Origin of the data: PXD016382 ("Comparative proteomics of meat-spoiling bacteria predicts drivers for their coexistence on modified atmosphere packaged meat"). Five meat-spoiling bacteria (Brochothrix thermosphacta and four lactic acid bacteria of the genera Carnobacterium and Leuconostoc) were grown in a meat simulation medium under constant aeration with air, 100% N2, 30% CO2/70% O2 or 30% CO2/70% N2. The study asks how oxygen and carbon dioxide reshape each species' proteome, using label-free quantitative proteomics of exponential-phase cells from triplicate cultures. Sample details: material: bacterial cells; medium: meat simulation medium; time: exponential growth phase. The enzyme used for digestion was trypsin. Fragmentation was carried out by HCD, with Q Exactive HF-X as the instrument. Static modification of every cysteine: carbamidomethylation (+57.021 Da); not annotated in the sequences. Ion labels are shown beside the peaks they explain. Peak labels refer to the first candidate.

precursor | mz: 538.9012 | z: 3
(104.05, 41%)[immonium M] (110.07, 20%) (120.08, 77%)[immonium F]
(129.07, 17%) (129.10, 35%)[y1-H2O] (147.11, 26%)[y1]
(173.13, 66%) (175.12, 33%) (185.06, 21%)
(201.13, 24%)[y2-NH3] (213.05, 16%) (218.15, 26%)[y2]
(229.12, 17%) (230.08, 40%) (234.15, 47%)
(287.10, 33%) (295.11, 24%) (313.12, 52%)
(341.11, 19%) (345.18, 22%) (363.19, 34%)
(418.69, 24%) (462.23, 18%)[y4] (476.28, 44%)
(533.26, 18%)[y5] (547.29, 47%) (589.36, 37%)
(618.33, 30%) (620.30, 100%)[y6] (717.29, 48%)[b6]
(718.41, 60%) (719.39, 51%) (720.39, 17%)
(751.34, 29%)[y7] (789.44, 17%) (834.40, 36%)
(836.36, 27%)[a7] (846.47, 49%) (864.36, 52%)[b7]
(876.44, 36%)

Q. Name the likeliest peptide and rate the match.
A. DTDRDNFMSADEAK
Probability: 99%

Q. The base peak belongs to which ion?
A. m/z 620.30 is y6: the last 6 residues (SADEAK), charge 1+.